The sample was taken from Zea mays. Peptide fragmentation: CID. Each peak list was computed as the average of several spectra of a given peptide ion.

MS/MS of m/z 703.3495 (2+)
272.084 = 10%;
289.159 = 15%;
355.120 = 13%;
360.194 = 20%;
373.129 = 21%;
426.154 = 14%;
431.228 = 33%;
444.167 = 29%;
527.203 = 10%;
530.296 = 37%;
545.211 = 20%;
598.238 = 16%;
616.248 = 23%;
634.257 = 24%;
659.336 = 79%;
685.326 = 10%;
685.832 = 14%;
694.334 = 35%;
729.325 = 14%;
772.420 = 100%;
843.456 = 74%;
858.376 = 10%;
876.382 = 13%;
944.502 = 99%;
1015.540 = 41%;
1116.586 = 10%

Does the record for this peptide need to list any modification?
No, none.

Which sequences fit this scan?
* DSSTATALEVAAGGR: very strong, 99%

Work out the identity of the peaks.
772.42 y8; 944.50 y10; 659.34 y7; 843.46 y9; 1015.54 y11; 530.30 y6; 694.33 precursor-H2O^2; 431.23 y5; 444.17 b5-H2O; 634.26 b7; 616.25 b7-H2O; 373.13 b4-H2O; 545.21 b6-H2O; 360.19 y4; 289.16 y3; 729.33 b8-H2O; 876.38 b9; 1116.59 y12; 858.38 b9-H2O; 272.08 b3-H2O